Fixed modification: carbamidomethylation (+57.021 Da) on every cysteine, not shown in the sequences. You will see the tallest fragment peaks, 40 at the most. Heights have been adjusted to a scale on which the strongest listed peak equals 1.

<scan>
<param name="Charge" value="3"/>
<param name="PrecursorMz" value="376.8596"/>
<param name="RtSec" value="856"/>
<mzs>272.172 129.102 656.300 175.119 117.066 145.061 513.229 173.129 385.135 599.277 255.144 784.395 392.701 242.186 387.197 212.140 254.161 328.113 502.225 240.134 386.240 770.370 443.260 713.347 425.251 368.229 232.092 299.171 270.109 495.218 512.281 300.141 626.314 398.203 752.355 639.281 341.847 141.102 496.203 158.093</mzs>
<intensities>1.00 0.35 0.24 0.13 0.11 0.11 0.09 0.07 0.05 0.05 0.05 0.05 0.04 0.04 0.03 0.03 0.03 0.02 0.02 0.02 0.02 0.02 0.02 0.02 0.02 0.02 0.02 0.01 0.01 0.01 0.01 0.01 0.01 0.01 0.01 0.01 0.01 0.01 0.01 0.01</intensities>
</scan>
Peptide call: SGSLKGPDDPR
Confidence in the match: high, 99%
Competing matches: n/a
PTMs: none | Mass error: -0.1 ppm | Matched intensity: 74% | Bond coverage: 9 of 10 | Neutral mass: 1127.557 Da | Residues the ladder does not order: S1-G2
Peak annotations: a2+ at 117.066, b2+ at 145.061, y1-NH3+ at 158.093, y1+ at 175.119, b3+ at 232.092, int LK at 242.186, y2-H2O+ at 254.161, y2-NH3+ at 255.144, int GPD at 270.109, y2+ at 272.172, y5++ at 300.141, int PDD at 328.113, int GPDD at 385.135, int GSLK at 386.240, y3+ at 387.197, y7++ at 392.701, int KGPD at 398.203, y4+ at 502.225, b6-H2O+ at 512.281, y5+ at 599.277, y6+ at 656.300, y7+ at 784.395

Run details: Experimental condition: run type: standard. Frag. method: HCD. These are synthetic peptides, not a digest.